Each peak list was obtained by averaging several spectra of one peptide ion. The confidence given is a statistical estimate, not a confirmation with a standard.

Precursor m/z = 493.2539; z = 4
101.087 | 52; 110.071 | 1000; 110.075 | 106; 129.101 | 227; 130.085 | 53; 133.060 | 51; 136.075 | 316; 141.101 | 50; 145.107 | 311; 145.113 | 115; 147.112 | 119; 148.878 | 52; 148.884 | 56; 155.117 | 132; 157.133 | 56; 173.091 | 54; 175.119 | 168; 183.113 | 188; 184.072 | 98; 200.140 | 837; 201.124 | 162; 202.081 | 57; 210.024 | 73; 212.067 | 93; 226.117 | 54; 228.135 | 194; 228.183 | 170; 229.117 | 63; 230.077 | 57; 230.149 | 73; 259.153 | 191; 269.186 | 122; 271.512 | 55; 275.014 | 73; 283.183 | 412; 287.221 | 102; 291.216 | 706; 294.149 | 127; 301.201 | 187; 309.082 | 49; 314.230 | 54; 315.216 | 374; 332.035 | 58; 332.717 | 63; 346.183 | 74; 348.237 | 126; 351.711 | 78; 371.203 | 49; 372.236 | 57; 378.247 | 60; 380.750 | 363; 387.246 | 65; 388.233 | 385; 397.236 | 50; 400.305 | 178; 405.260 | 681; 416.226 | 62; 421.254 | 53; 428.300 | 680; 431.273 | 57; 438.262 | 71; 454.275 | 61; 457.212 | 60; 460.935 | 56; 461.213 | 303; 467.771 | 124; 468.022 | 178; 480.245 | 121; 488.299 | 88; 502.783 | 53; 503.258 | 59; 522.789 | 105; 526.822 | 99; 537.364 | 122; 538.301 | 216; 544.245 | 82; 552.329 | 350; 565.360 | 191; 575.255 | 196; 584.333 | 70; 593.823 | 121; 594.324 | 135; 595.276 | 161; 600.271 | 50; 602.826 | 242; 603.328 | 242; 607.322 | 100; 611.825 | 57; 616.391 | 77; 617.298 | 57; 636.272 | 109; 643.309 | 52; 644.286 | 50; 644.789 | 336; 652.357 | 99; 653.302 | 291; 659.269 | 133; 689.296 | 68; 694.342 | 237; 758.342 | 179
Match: [iTRAQ4plex]-NSDNNNDK[iTRAQ4plex]DIFNK[iTRAQ4plex], probability 99%
Modifications: an iTRAQ 4-plex tag on the N-terminus, an iTRAQ 4-plex tag on K8 and an iTRAQ 4-plex tag on K13; Explained intensity: 27%; Stretches of unproven order: K8-D9
Interpreted peaks:
  291.216 y1
  405.260 y2
  388.233 y2-NH3
  552.329 y3
  644.789 b9-NH3++
  145.107 cleaved tag
  461.213 b3
  653.302 b9++
  575.255 b4
  259.153 b1
  526.822 y6++
  346.183 b2
  584.333 y7++
  689.296 b5
  387.246 y2-H2O
  503.258 DK[iTRAQ4plex]D internal
  617.298 NDK[iTRAQ4plex]D internal
  644.286 b9-H2O++

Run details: Sample origin: Plasmodium falciparum. Spectra were acquired by HCD fragmentation.